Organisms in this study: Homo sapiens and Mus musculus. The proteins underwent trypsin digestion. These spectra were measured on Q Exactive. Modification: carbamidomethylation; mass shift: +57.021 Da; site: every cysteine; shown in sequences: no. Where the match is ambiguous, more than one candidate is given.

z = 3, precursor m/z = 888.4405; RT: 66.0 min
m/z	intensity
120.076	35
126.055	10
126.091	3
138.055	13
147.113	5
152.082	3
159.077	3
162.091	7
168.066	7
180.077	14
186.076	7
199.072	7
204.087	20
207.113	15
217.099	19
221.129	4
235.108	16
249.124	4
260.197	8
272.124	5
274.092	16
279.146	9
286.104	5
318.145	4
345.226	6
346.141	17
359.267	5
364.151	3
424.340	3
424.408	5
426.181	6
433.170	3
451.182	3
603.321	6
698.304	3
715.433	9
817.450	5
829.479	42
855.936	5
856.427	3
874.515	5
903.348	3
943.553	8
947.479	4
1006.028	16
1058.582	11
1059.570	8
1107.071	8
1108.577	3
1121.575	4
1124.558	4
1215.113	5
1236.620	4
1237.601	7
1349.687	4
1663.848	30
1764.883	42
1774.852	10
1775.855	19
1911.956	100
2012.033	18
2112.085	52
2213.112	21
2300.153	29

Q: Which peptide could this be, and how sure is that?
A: FSESTTVFTGQCFIDRNGKEVLK
Probability: 0.99

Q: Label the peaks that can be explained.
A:
y1 147.11
int(TG) 159.08
a2 207.11
b2-H2O 217.10
int(FT-CO) 221.13
b2 235.11
int(FT) 249.12
y2 260.20
b3-H2O 346.14
y3 359.27
b3 364.15
b4-H2O 433.17
b4 451.18
y8 943.55
y16-H2O++ 947.48
y17++ 1006.03
y9 1058.58
y19++ 1107.07
y21++ 1215.11
y14 1663.85
y15 1764.88
y16 1911.96
y18 2112.09
y19 2213.11
y20 2300.15

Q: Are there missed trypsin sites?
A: The count is 2, after R16 and K19.

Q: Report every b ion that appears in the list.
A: b2, b3 and b4.

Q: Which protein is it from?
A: Avidin (AVD, P02701, Gallus gallus), residues 96 to 118.